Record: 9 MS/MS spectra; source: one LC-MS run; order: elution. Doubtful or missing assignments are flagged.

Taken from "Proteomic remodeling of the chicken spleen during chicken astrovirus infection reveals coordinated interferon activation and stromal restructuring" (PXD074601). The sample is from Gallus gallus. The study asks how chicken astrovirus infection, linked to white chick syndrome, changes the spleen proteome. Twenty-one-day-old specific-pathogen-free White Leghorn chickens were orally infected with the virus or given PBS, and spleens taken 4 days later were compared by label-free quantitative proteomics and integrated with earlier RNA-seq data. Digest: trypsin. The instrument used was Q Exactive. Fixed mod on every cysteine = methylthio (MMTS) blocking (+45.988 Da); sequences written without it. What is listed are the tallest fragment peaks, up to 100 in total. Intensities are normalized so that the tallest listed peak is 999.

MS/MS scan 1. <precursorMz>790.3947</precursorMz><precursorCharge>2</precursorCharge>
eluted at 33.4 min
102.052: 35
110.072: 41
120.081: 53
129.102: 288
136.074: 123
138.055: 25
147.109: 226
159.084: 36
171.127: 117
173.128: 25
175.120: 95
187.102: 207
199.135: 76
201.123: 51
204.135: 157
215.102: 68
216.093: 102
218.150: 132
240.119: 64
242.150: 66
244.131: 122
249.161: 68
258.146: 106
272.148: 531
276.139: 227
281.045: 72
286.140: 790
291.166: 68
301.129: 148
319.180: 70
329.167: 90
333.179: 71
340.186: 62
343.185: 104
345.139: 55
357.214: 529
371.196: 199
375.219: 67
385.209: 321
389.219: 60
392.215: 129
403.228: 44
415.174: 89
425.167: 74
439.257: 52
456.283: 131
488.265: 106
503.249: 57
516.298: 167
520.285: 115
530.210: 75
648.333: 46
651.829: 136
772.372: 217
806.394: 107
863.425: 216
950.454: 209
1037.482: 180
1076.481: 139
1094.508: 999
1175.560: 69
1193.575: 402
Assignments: 129.102 = y(1)-18; 204.135 = y(2); 215.102 = internal DV; 244.131 = internal VGS; 258.146 = a(3); 286.140 = b(3); 291.166 = y(3); 357.214 = a(4); 385.209 = b(4); 392.215 = y(4); 503.249 = y(5)-17; 648.333 = y(6); 806.394 = y(8); 863.425 = y(9); 950.454 = y(10); 1037.482 = y(11); 1094.508 = y(12); 1175.560 = y(13)-18; 1193.575 = y(13)
Top hit: IGDVVGSSGGTQQTSGK isolated at M+2
Certainty: confident, 99%
Calculated monoisotopic mass: 1576.7693 Da | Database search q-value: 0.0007 | Stretches of unproven order: I1-D3, G10-T11, G16-K17

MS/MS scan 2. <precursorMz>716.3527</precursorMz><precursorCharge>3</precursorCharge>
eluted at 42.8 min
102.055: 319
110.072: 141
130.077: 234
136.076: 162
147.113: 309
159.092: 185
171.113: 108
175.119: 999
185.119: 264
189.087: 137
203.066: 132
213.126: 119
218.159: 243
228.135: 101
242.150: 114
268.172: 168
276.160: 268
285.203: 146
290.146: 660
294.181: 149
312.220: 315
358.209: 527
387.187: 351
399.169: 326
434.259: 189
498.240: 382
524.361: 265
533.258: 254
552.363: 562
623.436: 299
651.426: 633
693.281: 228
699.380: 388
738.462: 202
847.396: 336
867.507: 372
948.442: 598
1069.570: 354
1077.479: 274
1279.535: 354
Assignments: 102.055 = immonium E; 147.113 = y(1); 159.092 = immonium W; 171.113 = internal AV; 203.066 = internal SD; 268.172 = b(2)-17; 276.160 = y(2); 285.203 = b(2); 387.187 = y(3)-18; 434.259 = b(8)(2+); 533.258 = y(4); 552.363 = b(5); 623.436 = a(6); 651.426 = b(6); 738.462 = b(7); 847.396 = y(6); 867.507 = b(8); 948.442 = y(7); 1069.570 = b(10); 1077.479 = y(8); 1279.535 = y(10)
Top hit: KRPAVVSESDETQWQEEK isolated at M+1
Certainty: confident, 99%
Calculated monoisotopic mass: 2145.0338 Da | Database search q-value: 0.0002 | Stretches of unproven order: K1-R2, P3-V5, S9-D10, Q13-W14, Q15-E16

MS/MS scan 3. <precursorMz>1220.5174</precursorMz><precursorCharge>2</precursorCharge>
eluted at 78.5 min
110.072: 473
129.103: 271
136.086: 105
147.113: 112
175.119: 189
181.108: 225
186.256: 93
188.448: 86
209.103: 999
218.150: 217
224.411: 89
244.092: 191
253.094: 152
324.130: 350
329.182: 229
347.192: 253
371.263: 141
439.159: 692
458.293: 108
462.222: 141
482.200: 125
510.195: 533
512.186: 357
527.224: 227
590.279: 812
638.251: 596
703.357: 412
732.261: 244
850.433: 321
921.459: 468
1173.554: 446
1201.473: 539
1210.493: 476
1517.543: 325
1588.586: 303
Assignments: 110.072 = immonium H; 129.103 = y(1)-18; 147.113 = y(1); 181.108 = a(2); 209.103 = b(2); 218.150 = y(2); 244.092 = internal GAD; 253.094 = internal HD; 324.130 = b(3); 329.182 = y(3)-18; 347.192 = y(3); 439.159 = b(4); 462.222 = y(4); 482.200 = a(5); 510.195 = b(5); 590.279 = y(6); 638.251 = b(6); 703.357 = y(7); 850.433 = y(8); 921.459 = y(9); 1173.554 = y(11); 1210.493 = prec-18(2+); 1517.543 = b(13); 1588.586 = b(14)
Top hit: AHDDAQSFDYDHDAFLGADEAK isolated at M+2
Certainty: confident, 99%
Calculated monoisotopic mass: 2437.0095 Da | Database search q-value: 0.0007 | Stretches of unproven order: A1-H2, S7-D11, H12-D13, G17-A18

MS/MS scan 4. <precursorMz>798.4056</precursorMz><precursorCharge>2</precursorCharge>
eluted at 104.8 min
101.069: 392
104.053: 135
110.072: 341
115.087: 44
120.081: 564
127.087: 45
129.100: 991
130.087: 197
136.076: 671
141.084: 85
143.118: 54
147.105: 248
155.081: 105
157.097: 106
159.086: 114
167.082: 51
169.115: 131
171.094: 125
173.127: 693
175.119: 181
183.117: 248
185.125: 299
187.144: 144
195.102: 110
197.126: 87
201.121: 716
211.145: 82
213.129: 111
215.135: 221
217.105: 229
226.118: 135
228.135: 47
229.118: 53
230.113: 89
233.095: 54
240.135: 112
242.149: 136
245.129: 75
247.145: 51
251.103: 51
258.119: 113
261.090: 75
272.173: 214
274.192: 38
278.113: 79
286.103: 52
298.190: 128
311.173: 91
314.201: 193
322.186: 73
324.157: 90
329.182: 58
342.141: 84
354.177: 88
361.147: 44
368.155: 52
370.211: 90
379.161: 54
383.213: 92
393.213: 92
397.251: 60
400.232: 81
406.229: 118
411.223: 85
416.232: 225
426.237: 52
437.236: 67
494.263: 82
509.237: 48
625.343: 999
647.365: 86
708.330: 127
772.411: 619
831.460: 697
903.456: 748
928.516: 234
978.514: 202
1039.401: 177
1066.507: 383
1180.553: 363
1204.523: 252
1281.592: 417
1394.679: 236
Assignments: 104.053 = immonium M; 120.081 = immonium F; 136.076 = immonium Y; 173.127 = a(2); 175.119 = y(1); 201.121 = b(2); 226.118 = internal PQ; 245.129 = internal FP; 272.173 = y(2); 278.113 = internal NY; 311.173 = internal LTN-18; 329.182 = internal LTN; 354.177 = internal PQQ; 379.161 = internal TNY; 397.251 = b(4)-18; 400.232 = y(3); 625.343 = y(5); 772.411 = y(6); 903.456 = y(7); 1066.507 = y(8); 1180.553 = y(9); 1281.592 = y(10); 1394.679 = y(11)
Top hit: TVLTNYMFPQQPR isolated at M+1
Certainty: confident, 99%
Calculated monoisotopic mass: 1593.7973 Da | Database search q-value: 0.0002 | Stretches of unproven order: T1-V2, P9-Q10

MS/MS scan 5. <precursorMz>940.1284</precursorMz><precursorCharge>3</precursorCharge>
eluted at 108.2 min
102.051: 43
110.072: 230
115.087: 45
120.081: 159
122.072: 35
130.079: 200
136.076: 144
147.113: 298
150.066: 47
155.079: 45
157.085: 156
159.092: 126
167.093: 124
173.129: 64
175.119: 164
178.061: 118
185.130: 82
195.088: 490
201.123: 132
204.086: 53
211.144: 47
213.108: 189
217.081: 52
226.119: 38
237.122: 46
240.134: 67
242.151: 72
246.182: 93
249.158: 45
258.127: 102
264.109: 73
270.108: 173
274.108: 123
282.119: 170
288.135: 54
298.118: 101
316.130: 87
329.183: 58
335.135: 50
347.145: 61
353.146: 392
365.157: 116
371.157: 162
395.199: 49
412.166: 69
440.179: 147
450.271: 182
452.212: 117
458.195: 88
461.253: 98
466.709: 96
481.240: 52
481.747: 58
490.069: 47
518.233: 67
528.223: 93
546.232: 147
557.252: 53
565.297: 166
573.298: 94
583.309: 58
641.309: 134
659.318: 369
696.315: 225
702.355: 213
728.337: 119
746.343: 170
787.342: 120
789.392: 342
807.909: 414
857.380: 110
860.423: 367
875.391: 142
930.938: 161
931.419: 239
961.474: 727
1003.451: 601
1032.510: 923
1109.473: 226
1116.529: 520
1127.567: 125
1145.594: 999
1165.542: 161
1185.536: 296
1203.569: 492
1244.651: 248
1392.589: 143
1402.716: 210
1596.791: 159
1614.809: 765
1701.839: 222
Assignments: 110.072 = immonium H; 120.081 = immonium F; 136.076 = immonium Y; 147.113 = y(1); 167.093 = a(2); 173.129 = internal LS-28; 185.130 = internal AL; 195.088 = b(2); 201.123 = internal LS; 217.081 = internal SE; 242.151 = internal GAL; 246.182 = y(2); 264.109 = b(3)-18; 270.108 = internal PDG; 282.119 = b(3); 329.183 = internal GALS; 365.157 = b(4)-18; 371.157 = internal PDGT; 395.199 = y(7)(2+); 450.271 = y(4); 466.709 = b(9)(2+); 481.240 = y(9)(2+); 518.233 = a(5); 528.223 = b(5)-18; 546.232 = b(5); 565.297 = y(5); 573.298 = y(11)(2+); 583.309 = internal PDGTVL; 641.309 = b(6)-18; 659.318 = b(6); 702.355 = y(6); 728.337 = b(7)-18; 746.343 = b(7); 789.392 = y(7); 807.909 = y(16)(2+); 857.380 = b(8)-18; 860.423 = y(8); 875.391 = b(8); 961.474 = y(9); 1003.451 = b(10); 1032.510 = y(10); 1116.529 = b(11); 1127.567 = y(11)-18; 1145.594 = y(11); 1185.536 = b(12)-18; 1203.569 = b(12); 1244.651 = y(12); 1402.716 = y(14); 1596.791 = y(16)-18; 1614.809 = y(16); 1701.839 = y(17)
Top hit: GHSTYLSEGALSPDGTVLATASHDGFVK isolated at M+1
Certainty: confident, 99%
Calculated monoisotopic mass: 2816.3617 Da | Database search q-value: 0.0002 | Stretches of unproven order: G1-H2, T4-Y5, P13-D14, G15-T16, G25-F26

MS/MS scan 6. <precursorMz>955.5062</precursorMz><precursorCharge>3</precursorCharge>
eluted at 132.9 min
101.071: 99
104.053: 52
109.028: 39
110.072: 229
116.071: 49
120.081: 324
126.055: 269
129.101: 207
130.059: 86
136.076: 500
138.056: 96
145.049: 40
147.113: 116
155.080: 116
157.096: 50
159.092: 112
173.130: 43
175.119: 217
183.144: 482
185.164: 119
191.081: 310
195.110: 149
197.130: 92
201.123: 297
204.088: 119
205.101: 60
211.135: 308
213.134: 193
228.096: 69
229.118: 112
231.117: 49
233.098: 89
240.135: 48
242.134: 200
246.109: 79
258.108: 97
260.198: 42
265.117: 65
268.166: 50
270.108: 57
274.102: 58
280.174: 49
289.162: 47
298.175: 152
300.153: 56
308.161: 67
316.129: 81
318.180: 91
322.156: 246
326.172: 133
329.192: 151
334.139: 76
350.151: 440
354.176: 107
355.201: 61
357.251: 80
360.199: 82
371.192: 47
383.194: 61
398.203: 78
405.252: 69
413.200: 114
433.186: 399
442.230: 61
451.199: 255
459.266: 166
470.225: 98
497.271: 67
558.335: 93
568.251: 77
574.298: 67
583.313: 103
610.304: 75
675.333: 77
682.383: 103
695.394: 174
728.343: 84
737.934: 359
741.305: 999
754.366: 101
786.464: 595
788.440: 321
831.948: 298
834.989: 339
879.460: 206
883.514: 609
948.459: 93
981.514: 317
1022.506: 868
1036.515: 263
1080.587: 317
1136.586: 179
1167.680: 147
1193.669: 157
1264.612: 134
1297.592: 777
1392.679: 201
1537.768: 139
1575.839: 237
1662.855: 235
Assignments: 110.072 = immonium H; 120.081 = immonium F; 175.119 = y(1); 201.123 = a(2); 229.118 = b(2); 270.108 = internal PDG; 289.162 = y(2); 298.175 = a(3); 308.161 = b(3)-18; 318.180 = internal GFL; 326.172 = b(3); 360.199 = y(3); 383.194 = internal PDGL; 413.200 = internal PISN[Deamidated]; 459.266 = y(4); 470.225 = internal PISN[Deamidated]G; 558.335 = y(5); 682.383 = y(13)(2+); 695.394 = y(6); 788.440 = y(15)(2+); 831.948 = y(16)(2+); 981.514 = y(9); 1080.587 = y(10); 1193.669 = y(11); 1575.839 = y(15)
Top hit: EVPISN[Deamidated]GSGFLVSPDGLIVTNAHVVANR isolated at M+1
Certainty: likely, 80%
Could also be: EVPISNGSGFLVSPDGLIVTNAHVVANR isolated at M+2 - unlikely, 5%
The extra dalton could be deamidation or an isotope peak.

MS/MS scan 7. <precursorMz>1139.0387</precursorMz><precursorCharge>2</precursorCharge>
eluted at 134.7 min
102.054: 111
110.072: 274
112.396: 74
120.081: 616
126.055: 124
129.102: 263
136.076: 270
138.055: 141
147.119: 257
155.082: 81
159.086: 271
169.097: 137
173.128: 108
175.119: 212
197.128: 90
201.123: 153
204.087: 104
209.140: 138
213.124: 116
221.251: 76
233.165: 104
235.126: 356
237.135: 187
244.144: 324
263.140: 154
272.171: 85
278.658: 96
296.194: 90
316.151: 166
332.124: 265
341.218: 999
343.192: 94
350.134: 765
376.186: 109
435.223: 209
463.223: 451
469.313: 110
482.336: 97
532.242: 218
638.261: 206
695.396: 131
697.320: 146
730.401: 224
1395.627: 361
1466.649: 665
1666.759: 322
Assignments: 102.054 = immonium E; 120.081 = immonium F; 129.102 = y(1)-18; 136.076 = immonium Y; 173.128 = internal SL-28; 201.123 = internal SL; 316.151 = internal SDL; 332.124 = b(3)-18; 341.218 = y(3); 350.134 = b(3); 376.186 = internal DLF; 435.223 = a(4); 463.223 = b(4); 469.313 = y(4); 697.320 = b(6); 730.401 = y(7); 1395.627 = y(12); 1466.649 = y(13)
Top hit: FSDLFSLAEEYEDSSSKPPK isolated at M+1
Certainty: probable, 90%
Calculated monoisotopic mass: 2275.0532 Da | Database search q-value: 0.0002 | Stretches of unproven order: F1-D3, F5-S6, E9-D13, P18-K20

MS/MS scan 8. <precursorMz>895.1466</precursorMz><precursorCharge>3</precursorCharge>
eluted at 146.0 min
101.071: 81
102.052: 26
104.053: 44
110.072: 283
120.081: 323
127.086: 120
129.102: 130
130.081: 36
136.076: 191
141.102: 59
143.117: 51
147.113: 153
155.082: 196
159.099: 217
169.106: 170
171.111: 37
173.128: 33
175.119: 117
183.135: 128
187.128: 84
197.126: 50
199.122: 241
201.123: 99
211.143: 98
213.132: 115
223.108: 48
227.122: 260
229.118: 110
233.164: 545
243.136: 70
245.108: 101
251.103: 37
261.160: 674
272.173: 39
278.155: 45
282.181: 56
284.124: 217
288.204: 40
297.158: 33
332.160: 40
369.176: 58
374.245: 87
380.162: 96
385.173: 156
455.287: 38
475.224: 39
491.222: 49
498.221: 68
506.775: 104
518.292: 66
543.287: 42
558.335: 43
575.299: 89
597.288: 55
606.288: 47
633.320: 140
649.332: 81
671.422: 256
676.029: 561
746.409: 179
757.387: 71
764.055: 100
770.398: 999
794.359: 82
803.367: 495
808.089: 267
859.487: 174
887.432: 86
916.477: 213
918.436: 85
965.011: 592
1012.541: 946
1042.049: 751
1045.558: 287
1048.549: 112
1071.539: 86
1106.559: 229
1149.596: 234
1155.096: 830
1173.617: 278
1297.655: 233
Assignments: 101.071 = immonium Q; 110.072 = immonium H; 120.081 = immonium F; 127.086 = internal GP-28; 143.117 = internal LG-28; 155.082 = internal GP; 171.111 = internal LG; 175.119 = y(1); 201.123 = internal DL-28; 211.143 = internal LP; 229.118 = internal DL; 233.164 = a(2); 243.136 = internal LE; 261.160 = b(2); 284.124 = internal PEG; 374.245 = b(3); 506.775 = y(10)(2+); 558.335 = y(6); 575.299 = y(11)(2+); 671.422 = y(7); 770.398 = y(23)(3+); 808.089 = y(24)(3+); 916.477 = y(18)(2+); 965.011 = y(19)(2+); 1012.541 = y(10); 1042.049 = y(21)(2+); 1149.596 = y(11); 1155.096 = y(23)(2+)
Top hit: LFLPEGPPGAALEQLHPEDLGGIVGR isolated at M+1
Certainty: probable, 90%
Calculated monoisotopic mass: 2681.4177 Da | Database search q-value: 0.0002 | Stretches of unproven order: L1-F2, P4-E5, G6-P7, G9-L15, P17-D19, G21-G25

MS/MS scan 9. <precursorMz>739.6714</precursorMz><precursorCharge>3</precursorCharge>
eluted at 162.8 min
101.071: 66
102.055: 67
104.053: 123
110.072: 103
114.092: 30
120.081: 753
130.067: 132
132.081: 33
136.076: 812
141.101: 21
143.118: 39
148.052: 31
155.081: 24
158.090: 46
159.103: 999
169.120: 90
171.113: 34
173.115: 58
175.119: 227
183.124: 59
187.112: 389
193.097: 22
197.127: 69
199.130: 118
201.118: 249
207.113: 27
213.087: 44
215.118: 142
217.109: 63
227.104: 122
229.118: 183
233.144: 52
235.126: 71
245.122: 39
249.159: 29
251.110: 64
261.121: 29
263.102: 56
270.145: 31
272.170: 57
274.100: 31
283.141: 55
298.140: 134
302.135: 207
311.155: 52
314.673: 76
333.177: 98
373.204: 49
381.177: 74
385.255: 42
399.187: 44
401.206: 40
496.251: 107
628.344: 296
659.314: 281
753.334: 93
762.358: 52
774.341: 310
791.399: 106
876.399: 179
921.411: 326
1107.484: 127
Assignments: 102.055 = immonium E; 120.081 = immonium F; 136.076 = immonium Y; 158.090 = y(1)-17; 175.119 = y(1); 298.140 = internal PEA; 302.135 = b(3); 399.187 = internal PEAT; 401.206 = b(4); 496.251 = y(4); 659.314 = y(5); 753.334 = y(12)(2+); 774.341 = y(6); 921.411 = y(7); 1107.484 = y(8)
Top hit: SVDVYFPEATWFDYYTGR isolated at M+1
Certainty: confident, 99%
Calculated monoisotopic mass: 2214.9898 Da | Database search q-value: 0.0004 | Stretches of unproven order: S1-D3, Y5-F6, P7-T10, Y15-G17